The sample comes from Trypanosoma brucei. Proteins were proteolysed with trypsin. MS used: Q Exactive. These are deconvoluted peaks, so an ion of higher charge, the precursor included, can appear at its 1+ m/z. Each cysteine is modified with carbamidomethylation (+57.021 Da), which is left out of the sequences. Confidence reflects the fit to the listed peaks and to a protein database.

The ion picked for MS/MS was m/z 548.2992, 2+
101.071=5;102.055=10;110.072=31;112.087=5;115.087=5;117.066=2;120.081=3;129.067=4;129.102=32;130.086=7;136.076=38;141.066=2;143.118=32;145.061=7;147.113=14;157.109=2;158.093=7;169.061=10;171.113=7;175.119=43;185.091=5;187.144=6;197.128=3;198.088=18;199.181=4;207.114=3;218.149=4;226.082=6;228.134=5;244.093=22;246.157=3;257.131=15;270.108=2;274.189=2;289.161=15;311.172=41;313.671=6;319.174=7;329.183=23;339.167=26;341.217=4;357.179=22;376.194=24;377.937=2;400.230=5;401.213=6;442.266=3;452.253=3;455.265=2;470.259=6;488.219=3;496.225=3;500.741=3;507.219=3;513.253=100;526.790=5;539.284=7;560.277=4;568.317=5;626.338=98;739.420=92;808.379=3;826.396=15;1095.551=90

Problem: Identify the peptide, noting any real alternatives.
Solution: EGGIIIHSNR (confidence 0.99)

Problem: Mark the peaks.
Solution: 102.055 = a1+ | 110.072 = imm H | 112.087 = imm R-NH3 | 143.118 = internal GI-CO | 157.109 = y1-H2O+ | 158.093 = y1-NH3+ | 169.061 = b2-H2O+ | 171.113 = internal GI | 175.119 = y1+ | 226.082 = b3-H2O+ | 228.134 = internal GGI | 244.093 = b3+ | 289.161 = y2+ | 313.671 = y5++ | 329.183 = a4+ | 339.167 = b4-H2O+ | 341.217 = internal GGII | 357.179 = b4+ | 376.194 = y3+ | 442.266 = a5+ | 452.253 = b5-H2O+ | 455.265 = y8++ | 470.259 = b5+ | 496.225 = y4-NH3+ | 513.253 = y4+ | 626.338 = y5+ | 739.420 = y6+

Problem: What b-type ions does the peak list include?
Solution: b3, b4 and b5.